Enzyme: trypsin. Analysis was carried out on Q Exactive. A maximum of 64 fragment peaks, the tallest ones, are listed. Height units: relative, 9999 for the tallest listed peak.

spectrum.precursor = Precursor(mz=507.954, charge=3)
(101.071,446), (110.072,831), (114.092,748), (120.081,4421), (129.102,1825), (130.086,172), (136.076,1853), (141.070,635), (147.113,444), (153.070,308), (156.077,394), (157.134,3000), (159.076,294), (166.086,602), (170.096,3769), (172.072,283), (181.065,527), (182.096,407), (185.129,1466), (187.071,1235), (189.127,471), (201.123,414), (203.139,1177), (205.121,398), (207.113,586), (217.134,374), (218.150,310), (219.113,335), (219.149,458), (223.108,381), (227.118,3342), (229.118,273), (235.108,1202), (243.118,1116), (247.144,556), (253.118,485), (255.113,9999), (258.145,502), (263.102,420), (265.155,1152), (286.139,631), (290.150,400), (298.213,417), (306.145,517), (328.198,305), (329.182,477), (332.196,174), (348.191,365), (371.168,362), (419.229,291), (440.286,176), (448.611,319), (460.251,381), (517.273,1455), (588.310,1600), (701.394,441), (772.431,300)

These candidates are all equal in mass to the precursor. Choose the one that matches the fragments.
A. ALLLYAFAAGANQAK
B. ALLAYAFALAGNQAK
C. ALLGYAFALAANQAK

Candidate B: ALLAYAFALAGNQAK.

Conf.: very strong, 99%
Assigned peaks: 120.08 [imm F]; 157.13 [a2]; 136.08 [imm Y]; 129.10 [y1-H2O]; 588.31 [y6]; 185.13 [b2]; 517.27 [y5]; 306.15 [int(AYA)]; 329.18 [y3-NH3]; 101.07 [imm Q]; 147.11 [y1]; 701.39 [y7]; 298.21 [b3]; 201.12 [y2-NH3]; 290.15 [int(AFA)]; 460.25 [y4]; 348.19 [int(LAY)]; 371.17 [int(AGNQ)]; 218.15 [y2]; 328.20 [y3-H2O]; 772.43 [y8]; 419.23 [int(LAYA)]; 332.20 [int(FAL)]; 130.09 [y1-NH3]